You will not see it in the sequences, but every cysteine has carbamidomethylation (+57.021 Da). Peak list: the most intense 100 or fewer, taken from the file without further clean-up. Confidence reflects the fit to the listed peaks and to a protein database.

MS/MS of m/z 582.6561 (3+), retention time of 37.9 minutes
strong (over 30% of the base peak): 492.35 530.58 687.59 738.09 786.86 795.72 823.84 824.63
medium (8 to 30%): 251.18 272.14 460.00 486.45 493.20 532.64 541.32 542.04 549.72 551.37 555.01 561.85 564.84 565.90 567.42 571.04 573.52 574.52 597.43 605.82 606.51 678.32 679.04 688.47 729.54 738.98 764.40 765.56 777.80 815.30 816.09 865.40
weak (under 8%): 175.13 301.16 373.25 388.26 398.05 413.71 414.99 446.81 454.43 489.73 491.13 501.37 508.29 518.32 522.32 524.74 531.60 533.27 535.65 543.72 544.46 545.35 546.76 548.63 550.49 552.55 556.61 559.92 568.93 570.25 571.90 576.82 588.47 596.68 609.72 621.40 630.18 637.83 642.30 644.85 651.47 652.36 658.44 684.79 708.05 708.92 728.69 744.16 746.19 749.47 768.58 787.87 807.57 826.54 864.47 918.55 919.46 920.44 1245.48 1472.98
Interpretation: VGDTYEVRPVELGRR, probability 99%
Modified residues: none
Share of listed intensity explained: 35%
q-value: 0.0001
Observed mass: 1744.946 Da
Residues the ladder does not order: V10-E11, G13-R14
Identified fragments: 175.13: y1, 251.18: y4^2, 272.14: b3, 373.25: b4, 388.26: y3, 413.71: y7^2, 501.37: y4, 518.32: b5-H2O, 530.58: y13^3, 541.32: y9^2, 549.72: y14^3 or b10-H2O^2, 605.82: y10^2, 687.59: y11^2, 729.54: y6, 738.09: y12^2, 764.40: b7, 777.80: b14-H2O^2 or b14-NH3^2, 786.86: b14^2, 795.72: y13^2, 823.84: y14^2, 826.54: y7, 920.44: b8, 1245.48: b11

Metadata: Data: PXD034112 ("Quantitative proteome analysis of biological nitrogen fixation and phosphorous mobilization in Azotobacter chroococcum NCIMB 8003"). Experimental condition: organism: Azotobacter chroococcum; strain: NCIMB 8003; material: cells. Proteolytic enzyme: trypsin. Fragmentation: CID; instrument: Orbitrap Fusion. Fragments were measured at unit resolution, so match them within 0.5 m/z.